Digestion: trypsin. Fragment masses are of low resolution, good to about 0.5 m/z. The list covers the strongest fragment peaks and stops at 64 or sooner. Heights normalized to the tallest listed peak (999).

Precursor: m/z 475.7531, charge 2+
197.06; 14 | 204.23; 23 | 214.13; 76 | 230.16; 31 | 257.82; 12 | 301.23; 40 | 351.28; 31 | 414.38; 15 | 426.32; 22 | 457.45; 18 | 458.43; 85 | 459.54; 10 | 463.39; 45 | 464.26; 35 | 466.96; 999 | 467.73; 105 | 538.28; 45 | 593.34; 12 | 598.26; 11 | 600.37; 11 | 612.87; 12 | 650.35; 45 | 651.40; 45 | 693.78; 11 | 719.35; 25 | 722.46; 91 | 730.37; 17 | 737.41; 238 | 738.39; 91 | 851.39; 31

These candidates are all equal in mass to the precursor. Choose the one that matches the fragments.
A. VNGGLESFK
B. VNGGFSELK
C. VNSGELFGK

VNSGELFGK (C). b and y ions matched in the spectrum: 4 for A, 4 for B and 11 for C.

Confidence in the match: very likely, 90%
Labelled peaks:
* 204.23 = y2
* 351.28 = y3
* 650.35 = y6
* 737.41 = y7
* 851.39 = y8
* 426.32 = y8++
* 214.13 = b2
* 301.23 = b3
* 197.06 = b2-NH3
* 730.37 = b7-NH3
* 466.96 = precursor-H2O++
* 738.39 = y7 M+1